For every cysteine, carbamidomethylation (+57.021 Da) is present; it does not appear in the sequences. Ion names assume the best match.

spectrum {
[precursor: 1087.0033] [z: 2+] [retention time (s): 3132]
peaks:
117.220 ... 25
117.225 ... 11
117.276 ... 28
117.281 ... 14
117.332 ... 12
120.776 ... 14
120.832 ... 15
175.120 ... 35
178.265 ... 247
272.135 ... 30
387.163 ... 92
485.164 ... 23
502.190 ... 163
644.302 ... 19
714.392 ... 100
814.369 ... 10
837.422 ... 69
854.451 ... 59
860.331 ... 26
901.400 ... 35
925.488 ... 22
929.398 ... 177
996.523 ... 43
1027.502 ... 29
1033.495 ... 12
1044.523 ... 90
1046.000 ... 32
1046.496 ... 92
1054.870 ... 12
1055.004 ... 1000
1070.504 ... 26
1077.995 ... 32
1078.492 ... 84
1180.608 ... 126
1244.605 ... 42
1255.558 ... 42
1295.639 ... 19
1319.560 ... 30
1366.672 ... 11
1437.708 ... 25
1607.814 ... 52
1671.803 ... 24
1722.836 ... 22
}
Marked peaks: 175.120 is y1 | 272.135 is b2 | 387.163 is b3 | 485.164 is b4-NH3 | 502.190 is b4 | 814.369 is b8 | 837.422 is y8-NH3 | 854.451 is y8 | 901.400 is a9 | 925.488 is y9 | 929.398 is b9 | 996.523 is y10 | 1055.004 is precursor-CH4SO^2 | 1077.995 is precursor-H2O^2 | 1078.492 is precursor-NH3^2 | 1180.608 is y12-CH4SO | 1244.605 is y12 | 1255.558 is b13-CH4SO | 1295.639 is y13-CH4SO | 1319.560 is b13 | 1366.672 is y14-CH4SO | 1437.708 is y15-CH4SO | 1607.814 is y17-CH4SO | 1671.803 is y17 | 1722.836 is y18-CH4SO
Ranking:
#1 RDDDAVAADM[Oxidation]TAAPPAASQQR: 90%
Error: +2.5 ppm; Backbone bonds with an ion: 9 of 20; Source protein: Cell division protein FtsZ (ftsZ, Q2K6C8); Species: Rhizobium etli; Observed mass: 2171.992 Da; Order not fixed by the main ion series: R1-D2, A5-A8, M10-T11, P14-Q20

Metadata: The origin of the sample is Rhizobium etli CFN 42. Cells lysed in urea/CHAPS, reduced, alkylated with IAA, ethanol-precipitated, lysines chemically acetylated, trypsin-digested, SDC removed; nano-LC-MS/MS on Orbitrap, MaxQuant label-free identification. Experimental condition: strain: CFN42; material: free-living cells; setting: free-living culture; time: 6 h growth; medium: minimal medium with ammonium chloride and succinate. enzyme=trypsin. Instrument: LTQ, HCD.